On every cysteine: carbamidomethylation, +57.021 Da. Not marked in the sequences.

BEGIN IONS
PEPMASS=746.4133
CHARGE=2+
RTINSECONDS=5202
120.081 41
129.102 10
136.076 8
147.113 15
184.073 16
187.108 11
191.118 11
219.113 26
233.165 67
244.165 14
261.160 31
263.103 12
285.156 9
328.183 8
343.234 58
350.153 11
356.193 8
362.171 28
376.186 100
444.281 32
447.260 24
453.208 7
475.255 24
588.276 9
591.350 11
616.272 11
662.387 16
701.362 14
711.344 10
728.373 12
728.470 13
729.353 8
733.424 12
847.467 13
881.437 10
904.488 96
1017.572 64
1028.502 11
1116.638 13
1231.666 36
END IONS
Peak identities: 376.186 b3, 904.488 y9, 233.165 a2, 1017.572 y10, 343.234 y3, 120.081 F immonium, 1231.666 y12, 444.281 y4, 261.160 b2, 362.171 internal FDV, 219.113 internal AF, 447.260 a4, 475.255 b4, 662.387 y6, 147.113 y1, 847.467 y8, 1116.638 y11, 263.103 internal FD, 733.424 y7, 191.118 internal AF-CO, 591.350 y5, 129.102 y1-H2O, 285.156 internal LGN, 356.193 internal LGNA
Suggested sequence: IFDVLGNAAFTPVK (0.99)
PTMs: none
Elemental formula: C71H110N16O19
Precursor mass error: -0.8 ppm
Cleavages seen: 11 of 13
Protein match: Probable het-c2 protein (A0A0F7SK21)
Protein's organism: Phaffia rhodozyma
Neutral mass: 1490.812 Da

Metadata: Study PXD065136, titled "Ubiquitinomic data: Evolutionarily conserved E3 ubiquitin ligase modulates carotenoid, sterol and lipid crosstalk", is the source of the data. Source organism: Phaffia rhodozyma. The sample: strain: CBS 6938; material: cells; time: 12 h culture; extract: K-ε-GG ubiquitin remnant peptide enrichment. Peptides were generated by digestion with trypsin. Setup: Q Exactive HF-X, HCD.